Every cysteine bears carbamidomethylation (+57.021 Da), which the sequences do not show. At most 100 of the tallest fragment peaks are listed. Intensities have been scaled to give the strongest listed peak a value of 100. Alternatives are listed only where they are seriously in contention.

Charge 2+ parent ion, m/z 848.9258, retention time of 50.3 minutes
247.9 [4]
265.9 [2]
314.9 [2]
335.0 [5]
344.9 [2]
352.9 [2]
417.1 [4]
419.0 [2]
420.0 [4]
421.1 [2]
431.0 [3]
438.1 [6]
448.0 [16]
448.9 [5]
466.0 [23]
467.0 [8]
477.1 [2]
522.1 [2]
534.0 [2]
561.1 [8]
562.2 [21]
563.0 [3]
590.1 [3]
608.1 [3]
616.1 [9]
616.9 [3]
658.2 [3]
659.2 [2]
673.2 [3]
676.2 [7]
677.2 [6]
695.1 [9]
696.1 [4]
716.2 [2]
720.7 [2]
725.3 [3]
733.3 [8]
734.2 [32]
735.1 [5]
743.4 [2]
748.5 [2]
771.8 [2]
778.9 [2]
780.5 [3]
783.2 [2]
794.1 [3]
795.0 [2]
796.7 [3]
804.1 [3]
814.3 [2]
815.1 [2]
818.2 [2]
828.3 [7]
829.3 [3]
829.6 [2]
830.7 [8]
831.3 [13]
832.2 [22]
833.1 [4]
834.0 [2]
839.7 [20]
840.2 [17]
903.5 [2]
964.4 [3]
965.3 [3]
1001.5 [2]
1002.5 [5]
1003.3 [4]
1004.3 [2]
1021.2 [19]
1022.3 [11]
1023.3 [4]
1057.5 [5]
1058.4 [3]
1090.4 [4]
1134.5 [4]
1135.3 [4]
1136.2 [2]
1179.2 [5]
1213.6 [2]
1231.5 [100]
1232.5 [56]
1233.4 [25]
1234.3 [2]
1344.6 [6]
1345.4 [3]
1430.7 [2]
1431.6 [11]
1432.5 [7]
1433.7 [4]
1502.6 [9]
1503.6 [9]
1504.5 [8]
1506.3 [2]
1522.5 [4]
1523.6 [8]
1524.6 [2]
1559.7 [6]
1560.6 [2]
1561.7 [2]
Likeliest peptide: HGASLPIGLGVSCSADR
Confidence: 0.50
Lower-ranked matches: HGASLPIGIGVSCSADR - 0.50
The I/L forms fit the peaks equally well.
Neutral mass: 1695.837 Da
Marked peaks (best match):
m/z 247.9: b3-H2O
m/z 265.9: b3
m/z 335.0: b4-H2O
m/z 352.9: b4
m/z 431.0: y4-NH3
m/z 438.1: a5
m/z 448.0: y4 or b5-H2O
m/z 466.0: b5
m/z 467.0: b5 iso1
m/z 590.1: y5-H2O
m/z 608.1: y5
m/z 616.1: y12++ or b13-H2O++
m/z 658.2: b7-H2O
m/z 676.2: b7
m/z 695.1: y6
m/z 696.1: y6 iso1
m/z 733.3: b8
m/z 794.1: y7
m/z 828.3: b9-H2O
m/z 829.3: b9-H2O iso1
m/z 839.7: precursor-H2O++
m/z 964.4: y9
m/z 1002.5: b11
m/z 1021.2: y10
m/z 1022.3: y10 iso1
m/z 1134.5: y11
m/z 1231.5: y12
m/z 1232.5: y12 iso1
m/z 1344.6: y13
m/z 1431.6: y14
m/z 1432.5: y14 iso1
m/z 1502.6: y15
m/z 1503.6: y15 iso1
m/z 1522.5: b16
m/z 1559.7: y16
m/z 1560.6: y16 iso1

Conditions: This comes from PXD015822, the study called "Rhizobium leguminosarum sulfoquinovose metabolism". Derived from Rhizobium cf. leguminosarum. Sample conditions: material: whole cell lysate; treatment: sulfoquinovose. The peptides result from digestion with trypsin. Mass spectrometer: LTQ Orbitrap Elite. Fragmentation method: CID. Fragment tolerance: 0.5 m/z.